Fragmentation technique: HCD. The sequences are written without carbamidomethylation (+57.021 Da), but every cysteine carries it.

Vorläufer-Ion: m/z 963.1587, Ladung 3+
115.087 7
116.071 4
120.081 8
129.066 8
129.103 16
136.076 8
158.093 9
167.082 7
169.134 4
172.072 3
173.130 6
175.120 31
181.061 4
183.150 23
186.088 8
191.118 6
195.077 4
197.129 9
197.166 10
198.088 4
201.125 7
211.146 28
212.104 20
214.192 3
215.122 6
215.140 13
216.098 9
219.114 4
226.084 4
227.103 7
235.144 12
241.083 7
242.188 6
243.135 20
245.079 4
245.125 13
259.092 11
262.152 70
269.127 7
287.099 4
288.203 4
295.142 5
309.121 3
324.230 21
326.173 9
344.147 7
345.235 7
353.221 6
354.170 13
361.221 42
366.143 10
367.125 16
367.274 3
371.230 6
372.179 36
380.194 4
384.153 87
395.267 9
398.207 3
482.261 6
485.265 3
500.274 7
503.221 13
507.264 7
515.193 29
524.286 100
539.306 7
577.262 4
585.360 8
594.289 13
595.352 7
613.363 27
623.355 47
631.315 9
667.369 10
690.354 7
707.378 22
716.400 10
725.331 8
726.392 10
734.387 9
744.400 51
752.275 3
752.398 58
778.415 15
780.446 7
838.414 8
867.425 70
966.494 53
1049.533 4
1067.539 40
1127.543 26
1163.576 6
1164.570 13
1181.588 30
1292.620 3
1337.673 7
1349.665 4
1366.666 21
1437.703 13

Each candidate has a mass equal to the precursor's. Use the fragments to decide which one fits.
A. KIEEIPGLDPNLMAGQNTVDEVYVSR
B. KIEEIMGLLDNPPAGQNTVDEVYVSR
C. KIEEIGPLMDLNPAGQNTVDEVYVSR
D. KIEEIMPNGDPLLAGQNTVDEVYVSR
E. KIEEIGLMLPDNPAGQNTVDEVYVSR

D, namely KIEEIMPNGDPLLAGQNTVDEVYVSR.

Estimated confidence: 99%
Ion assignments: y(1) +R 175.120, y(2) +S 262.152, y(3) +V 361.221, y(4) +Y 524.286, y(5) +V 623.355, y(6) +E 752.398, y(7) +D 867.425, y(8) +V 966.494, y(9) +T 1067.539, y(10) +N 1181.588, y(12) +GQ 1366.666, y(13) +A 1437.703, b(2) +KI 242.188, b(3) +E 371.230, b(4) +E 500.274, b(5) +I 613.363, b(6) +M 744.400, b(10) 1127.543, b(12) +PL 1337.673, y(1)-NH3 158.093, y(2)-NH3 245.125, y(4)-NH3 507.264, y(6)-H2O 734.387, y(9)-H2O 1049.533, y(10)-H2O 1163.576, y(11)-NH3 1292.620, b(3)-H2O 353.221, b(4)-H2O 482.261, b(5)-H2O 595.352, b(6)-H2O 726.392, a(2) 214.192, a(5) 585.360, a(6) 716.400, AG internal 129.066, NG internal 172.072, TV-CO internal 173.130, PL-CO internal 183.150, GQ internal 186.088, NT-H2O internal 198.088, TV internal 201.125, PL internal 211.146, PN internal 212.104, IE-CO internal 215.140, NT internal 216.098, EE-H2O internal 241.083, IE internal 243.135, DE internal 245.079, EE internal 259.092, PNG internal 269.127, NGD internal 287.099, PLL internal 324.230, DPL internal 326.173, VDE internal 344.147, IEE-H2O internal 354.170, IEE internal 372.179, PNGD internal 384.153, PLLA internal 395.267, IEEI internal 485.265, EEIM internal 503.221, PNGDPL internal 594.289, imm. Y 136.076